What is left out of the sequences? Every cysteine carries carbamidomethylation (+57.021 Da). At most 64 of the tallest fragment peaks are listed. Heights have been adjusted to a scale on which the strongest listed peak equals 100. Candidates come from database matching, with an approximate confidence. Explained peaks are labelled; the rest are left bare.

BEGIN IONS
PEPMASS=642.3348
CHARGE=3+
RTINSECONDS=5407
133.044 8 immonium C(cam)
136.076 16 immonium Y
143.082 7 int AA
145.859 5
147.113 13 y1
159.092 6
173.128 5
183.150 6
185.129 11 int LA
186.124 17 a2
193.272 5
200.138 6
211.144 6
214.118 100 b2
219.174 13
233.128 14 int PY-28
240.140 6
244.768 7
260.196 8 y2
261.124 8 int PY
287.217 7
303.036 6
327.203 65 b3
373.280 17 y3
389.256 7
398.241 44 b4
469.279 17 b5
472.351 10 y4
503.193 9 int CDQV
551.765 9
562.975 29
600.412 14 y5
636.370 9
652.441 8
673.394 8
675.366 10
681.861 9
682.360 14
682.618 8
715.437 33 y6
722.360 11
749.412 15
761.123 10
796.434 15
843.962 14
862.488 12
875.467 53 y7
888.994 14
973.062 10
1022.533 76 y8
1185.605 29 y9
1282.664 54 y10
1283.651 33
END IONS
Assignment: [+43.0058]-AVLAASSPYFCDQVLLK
Chance of being right: 0.99
Alternative assignments: n/a
Modifications: carbamylation on the N-terminus | Monoisotopic mass: 1923.9764 Da | Error: +3.2 ppm | Intensity explained: 66% | Bond coverage: 14 of 16 | From protein: Zinc finger and BTB domain-containing protein 43 (ZBTB43, O43298) | Protein positions: 49-65

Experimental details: Sample species: Homo sapiens. Recorded for this sample: strain: U2OS; treatment: untreated; time: 0 h; extract: His10-SUMO-2 conjugate purification (denaturing). Protease: trypsin. The peptide ions were fragmented by HCD.